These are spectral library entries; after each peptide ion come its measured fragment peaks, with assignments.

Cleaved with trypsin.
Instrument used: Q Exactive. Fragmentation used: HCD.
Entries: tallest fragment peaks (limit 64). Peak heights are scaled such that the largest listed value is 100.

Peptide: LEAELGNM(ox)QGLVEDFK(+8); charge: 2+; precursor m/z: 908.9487
119.571;17.6%
120.081;20.3% imm. F
136.077;19.2%
155.127;19.9% y1
201.087;29.1% int. EA
215.140;34.9% a2
243.135;100.0% b2
302.196;76.4% y2
314.170;87.8% b3
443.213;26.1% b4
546.264;26.7% y4
645.333;36.9% y5
815.435;25.3% y7
1262.587;23.6%
Estimated confidence: very high